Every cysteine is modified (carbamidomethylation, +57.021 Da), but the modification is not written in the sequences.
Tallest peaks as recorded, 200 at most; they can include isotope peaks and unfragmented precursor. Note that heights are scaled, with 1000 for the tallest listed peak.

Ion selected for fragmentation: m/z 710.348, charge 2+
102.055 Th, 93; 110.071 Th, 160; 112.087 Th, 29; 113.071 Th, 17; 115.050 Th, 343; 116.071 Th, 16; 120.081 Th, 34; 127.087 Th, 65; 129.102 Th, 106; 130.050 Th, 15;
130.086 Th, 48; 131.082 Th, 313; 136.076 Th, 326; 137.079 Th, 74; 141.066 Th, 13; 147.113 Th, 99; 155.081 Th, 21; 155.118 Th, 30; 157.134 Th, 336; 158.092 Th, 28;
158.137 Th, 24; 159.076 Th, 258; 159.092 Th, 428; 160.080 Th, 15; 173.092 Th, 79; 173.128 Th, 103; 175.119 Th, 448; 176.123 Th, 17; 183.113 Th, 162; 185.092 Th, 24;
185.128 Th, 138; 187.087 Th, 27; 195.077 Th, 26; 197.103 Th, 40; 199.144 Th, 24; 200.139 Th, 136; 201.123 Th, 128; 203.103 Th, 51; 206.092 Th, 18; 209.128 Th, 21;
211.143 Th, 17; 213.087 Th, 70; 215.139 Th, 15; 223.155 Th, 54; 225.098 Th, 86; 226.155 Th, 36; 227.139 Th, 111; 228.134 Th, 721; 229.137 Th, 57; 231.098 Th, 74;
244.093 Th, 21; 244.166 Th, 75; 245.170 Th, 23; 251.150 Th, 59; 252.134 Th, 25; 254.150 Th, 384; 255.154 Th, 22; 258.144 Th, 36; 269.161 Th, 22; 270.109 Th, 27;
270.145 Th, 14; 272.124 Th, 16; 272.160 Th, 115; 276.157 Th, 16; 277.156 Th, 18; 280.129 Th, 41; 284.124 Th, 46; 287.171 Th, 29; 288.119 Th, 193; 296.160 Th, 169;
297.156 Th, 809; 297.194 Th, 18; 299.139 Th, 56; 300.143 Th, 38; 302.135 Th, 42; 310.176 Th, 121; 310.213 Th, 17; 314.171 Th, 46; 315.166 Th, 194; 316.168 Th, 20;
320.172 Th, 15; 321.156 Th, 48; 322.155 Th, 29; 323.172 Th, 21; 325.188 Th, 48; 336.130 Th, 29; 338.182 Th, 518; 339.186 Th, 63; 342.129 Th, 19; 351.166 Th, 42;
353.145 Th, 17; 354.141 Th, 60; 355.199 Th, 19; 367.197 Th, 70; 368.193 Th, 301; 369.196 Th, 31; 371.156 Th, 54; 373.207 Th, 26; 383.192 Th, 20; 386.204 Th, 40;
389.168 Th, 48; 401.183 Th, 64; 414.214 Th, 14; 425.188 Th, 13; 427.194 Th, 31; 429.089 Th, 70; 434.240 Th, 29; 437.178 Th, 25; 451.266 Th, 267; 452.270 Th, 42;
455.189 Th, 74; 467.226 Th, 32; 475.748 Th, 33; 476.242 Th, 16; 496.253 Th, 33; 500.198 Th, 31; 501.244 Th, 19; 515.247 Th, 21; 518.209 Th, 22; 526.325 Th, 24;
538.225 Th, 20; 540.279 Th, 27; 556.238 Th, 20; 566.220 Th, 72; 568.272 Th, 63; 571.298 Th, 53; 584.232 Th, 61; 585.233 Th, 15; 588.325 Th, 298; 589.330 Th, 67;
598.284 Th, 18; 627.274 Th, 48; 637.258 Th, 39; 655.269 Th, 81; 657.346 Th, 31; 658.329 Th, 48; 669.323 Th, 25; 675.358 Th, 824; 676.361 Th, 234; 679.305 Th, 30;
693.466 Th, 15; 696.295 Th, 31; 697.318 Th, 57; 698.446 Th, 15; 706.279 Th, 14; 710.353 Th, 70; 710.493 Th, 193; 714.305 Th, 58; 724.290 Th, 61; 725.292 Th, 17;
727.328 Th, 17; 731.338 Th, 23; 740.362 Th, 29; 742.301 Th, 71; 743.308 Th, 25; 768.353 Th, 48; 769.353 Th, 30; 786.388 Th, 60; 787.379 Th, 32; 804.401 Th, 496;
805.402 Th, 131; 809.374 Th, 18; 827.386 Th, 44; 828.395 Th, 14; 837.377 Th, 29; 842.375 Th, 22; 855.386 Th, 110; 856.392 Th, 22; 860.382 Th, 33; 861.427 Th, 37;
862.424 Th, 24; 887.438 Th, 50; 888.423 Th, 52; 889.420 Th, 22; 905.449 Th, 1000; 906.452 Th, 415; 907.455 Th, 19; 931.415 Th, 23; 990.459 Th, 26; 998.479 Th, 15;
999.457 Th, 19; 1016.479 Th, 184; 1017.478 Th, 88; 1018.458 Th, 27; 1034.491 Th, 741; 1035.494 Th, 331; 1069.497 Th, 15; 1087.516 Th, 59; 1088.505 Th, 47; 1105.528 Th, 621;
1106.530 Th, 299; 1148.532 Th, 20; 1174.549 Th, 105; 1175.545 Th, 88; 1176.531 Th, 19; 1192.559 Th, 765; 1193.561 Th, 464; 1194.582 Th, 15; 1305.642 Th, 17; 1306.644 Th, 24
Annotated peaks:
175.119	y1 +R
338.182	y2 +Y
451.266	y3 +I
588.325	y4 +H
675.358	y5 +S
804.401	y6 +E
905.449	y7 +T
1034.491	y8 +E
1105.528	y9 +A
1192.559	y10 +S
1305.642	y11 +L
115.050	b1 +(carb)-A
228.134	b2 +L
315.166	b3 +S
386.204	b4 +A
515.247	b5 +E
158.092	y1-NH3
320.172	y2-H2O
321.156	y2-NH3
434.240	y3-NH3
571.298	y4-NH3
657.346	y5-H2O
658.329	y5-NH3
786.388	y6-H2O
787.379	y6-NH3
887.438	y7-H2O
888.423	y7-NH3
1016.479	y8-H2O
1087.516	y9-H2O
1088.505	y9-NH3
1174.549	y10-H2O
297.156	b3-H2O
368.193	b4-H2O
598.284	b6-H2O
727.328	b7-H2O
200.139	a2
287.171	a3
131.082	int. SA-CO
141.066	int. SA-H2O
159.076	int. SA
173.128	int. LS-CO
183.113	int. LS-H2O
197.103	int. SH-CO
201.123	int. LS
203.103	int. ET-CO
213.087	int. ET-H2O
223.155	int. HI-CO
225.098	int. SH
231.098	int. ET
251.150	int. HI
254.150	int. LSA-H2O
270.109	int. SAE-H2O
272.160	int. LSA
277.156	int. IY
284.124	int. AET-H2O
288.119	int. SAE
302.135	int. AET
336.130	int. ESH-H2O
354.141	int. ESH
389.168	int. SAET
414.214	int. HIY
455.189	int. TESH
467.226	int. ESHI
501.244	int. SHIY
102.055	E immonium
110.071	H immonium
112.087	R-NH3 immonium
136.076	Y immonium
137.079	Y immonium 13C
160.080	int. SA 13C
176.123	y1 13C
229.137	b2 13C
255.154	int. LSA-H2O 13C
316.168	b3 13C
339.186	y2 13C
369.196	b4-H2O 13C
452.270	y3 13C
589.330	y4 13C
676.361	y5 13C
805.402	y6 13C
889.420	y7-NH3 13C
906.452	y7 13C
907.455	y7 13C2
1017.478	y8-H2O 13C
1035.494	y8 13C
1106.530	y9 13C
1175.545	y10-H2O 13C
1193.561	y10 13C
1306.644	y11 13C
Peptide call: (carb)-ALSAETESHIYR (99%)
Modifications: carbamylation on the N-terminus
Elemental formula: C60H94N18O22
Calculated monoisotopic mass: 1418.6790 Da
Precursor neutral mass: 1418.681 Da

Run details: Organism of origin: Homo sapiens. Sample conditions: clinical group: histologically normal; time: adult; material: monocytes; extract: SDS-PAGE gel protein fractionation; method: gel fractionation, LTQ Orbitrap Velos; fraction: 08. Digestion of the proteins employed trypsin. Note that fragmentation was by HCD.